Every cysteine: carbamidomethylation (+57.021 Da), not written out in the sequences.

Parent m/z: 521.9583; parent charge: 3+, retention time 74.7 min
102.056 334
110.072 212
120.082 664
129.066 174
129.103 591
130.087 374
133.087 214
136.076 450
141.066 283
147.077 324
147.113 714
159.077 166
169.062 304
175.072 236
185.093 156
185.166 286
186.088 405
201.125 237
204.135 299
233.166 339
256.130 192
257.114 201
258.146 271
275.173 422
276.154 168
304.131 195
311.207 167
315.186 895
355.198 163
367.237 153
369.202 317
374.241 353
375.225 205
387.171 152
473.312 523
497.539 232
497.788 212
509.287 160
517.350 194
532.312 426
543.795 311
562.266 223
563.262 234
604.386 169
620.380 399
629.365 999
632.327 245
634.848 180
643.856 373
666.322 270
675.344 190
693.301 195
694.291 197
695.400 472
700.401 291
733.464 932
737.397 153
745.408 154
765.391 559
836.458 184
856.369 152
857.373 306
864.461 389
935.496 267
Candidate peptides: {"SSFSRTVVAPSAVAGK": 0.99}
PTMs: none; Chemical formula: C68H114N20O22; Calculated mass: 1562.8417 Da; Mass error: +7.3 ppm; Explained intensity: 53%; Cleavages seen: 10 of 15; Organism: Homo sapiens; Precursor neutral mass: 1562.853 Da
Matched peaks: imm. F at 120.082; internal AG at 129.066; y1-H2O at 129.103; y1-NH3 at 130.087; internal SA-H2O at 141.066; a2 at 147.077; y1 at 147.113; internal SA at 159.077; b2 at 175.072; internal PS at 185.093; internal TV at 201.125; y2 at 204.135; internal APS at 256.130; y3-NH3 at 258.146; y3 at 275.173; b3-H2O at 304.131; y7++ at 315.186; internal VAPS at 355.198; internal VVAP at 367.237; y4 at 374.241; y6 at 532.312; y7 at 629.365; b6 at 666.322; y14++ at 695.400; y8 at 700.401; a7 at 737.397; b7 at 765.391; b8 at 864.461; b9 at 935.496

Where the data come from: Sample from Homo sapiens. The sample: method: Q Exactive, LC-MS/MS. Ion dissociation was performed by HCD.